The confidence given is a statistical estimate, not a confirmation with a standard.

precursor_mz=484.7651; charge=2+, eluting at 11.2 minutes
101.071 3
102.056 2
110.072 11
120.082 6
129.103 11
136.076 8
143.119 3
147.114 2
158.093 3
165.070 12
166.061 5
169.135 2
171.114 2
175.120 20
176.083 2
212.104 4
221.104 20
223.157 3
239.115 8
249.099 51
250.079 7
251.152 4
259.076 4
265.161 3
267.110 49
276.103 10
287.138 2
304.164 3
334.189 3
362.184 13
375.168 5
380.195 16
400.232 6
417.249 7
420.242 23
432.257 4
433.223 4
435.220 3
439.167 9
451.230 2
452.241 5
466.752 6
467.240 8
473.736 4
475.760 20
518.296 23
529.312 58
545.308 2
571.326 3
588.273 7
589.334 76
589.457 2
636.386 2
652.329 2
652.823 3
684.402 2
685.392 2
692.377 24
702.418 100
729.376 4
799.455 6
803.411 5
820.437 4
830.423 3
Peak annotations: 102.06 -> a(1), 110.07 -> imm H, 158.09 -> y(1)-NH3, 175.12 -> y(1), 223.16 -> internal-HL-CO, 239.12 -> a(2), 249.10 -> b(2)-H2O, 251.15 -> internal-HL, 267.11 -> b(2), 287.14 -> y(2)-NH3, 304.16 -> y(2), 362.18 -> b(3)-H2O, 380.20 -> b(3), 417.25 -> y(3), 420.24 -> y(7)++, 433.22 -> b(4)-H2O, 451.23 -> b(4), 475.76 -> prec-H2O++, 518.30 -> y(4), 571.33 -> y(5)-H2O, 589.33 -> y(5), 684.40 -> y(6)-H2O, 685.39 -> y(6)-NH3, 702.42 -> y(6)
Best candidate: EHLATLER, 99%
Modifications: none | Elemental formula: C41H69N13O14 | Theoretical neutral mass: 967.5087 Da | Precursor mass error: +7.2 ppm | Bonds covered: 7 of 7 | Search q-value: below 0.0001 | Protein: Selenocysteine-specific elongation factor (selB, Q72ER9) | Position in protein: 161-168 | Organism: Nitratidesulfovibrio vulgaris | Measured neutral mass: 967.516 Da | Order not fixed by the main ion series: none
Probably mixed in: M(ox)QYPASVR [z=2] - 276.10 -> b(2), 432.26 -> y(4), 439.17 -> b(3), 529.31 -> y(5), 692.38 -> y(6), 820.44 -> y(7)

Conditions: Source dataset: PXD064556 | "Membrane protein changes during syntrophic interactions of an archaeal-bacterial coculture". Species in the dataset: Nitratidesulfovibrio vulgaris str. Hildenborough and Methanococcus maripaludis S2. The sample: material: whole cells; medium: CCMA medium, anaerobic, 37 °C; time: stationary phase. Protease: trypsin. These are HCD spectra acquired on Orbitrap Exploris 480.